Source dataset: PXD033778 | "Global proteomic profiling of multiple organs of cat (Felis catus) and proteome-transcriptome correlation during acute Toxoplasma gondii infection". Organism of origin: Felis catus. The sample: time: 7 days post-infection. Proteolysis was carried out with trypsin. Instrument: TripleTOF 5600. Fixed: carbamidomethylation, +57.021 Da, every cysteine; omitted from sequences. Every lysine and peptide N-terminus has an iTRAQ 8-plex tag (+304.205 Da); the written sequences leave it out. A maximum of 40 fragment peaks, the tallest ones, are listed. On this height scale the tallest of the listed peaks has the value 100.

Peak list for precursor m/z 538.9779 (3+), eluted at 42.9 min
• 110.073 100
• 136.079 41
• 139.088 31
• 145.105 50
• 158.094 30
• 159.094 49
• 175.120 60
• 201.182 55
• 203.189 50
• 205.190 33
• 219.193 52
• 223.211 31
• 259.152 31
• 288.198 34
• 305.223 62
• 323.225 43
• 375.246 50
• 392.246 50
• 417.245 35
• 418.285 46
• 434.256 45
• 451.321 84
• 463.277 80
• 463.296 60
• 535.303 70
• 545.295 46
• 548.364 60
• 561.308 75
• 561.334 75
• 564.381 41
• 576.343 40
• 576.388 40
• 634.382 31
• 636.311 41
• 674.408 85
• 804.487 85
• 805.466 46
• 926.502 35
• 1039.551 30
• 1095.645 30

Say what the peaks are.
175.120 y(1) +R, 561.308 y(4) +WVT, 674.408 y(5) +I, 926.502 y(7) +DH, 1039.551 y(8) +L, 392.246 b(1) +S, 463.277 b(2) +A, 804.487 b(5) +LLD, 158.094 y(1)-NH3, 548.364 a(3), 110.073 Imm-H, 159.094 Imm-W

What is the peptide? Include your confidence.
SALLDHIWVTR
Reliability: confident

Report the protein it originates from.
SAM domain-containing protein (PPFIBP2, A0ABI7ZJE7), residues 694 to 704.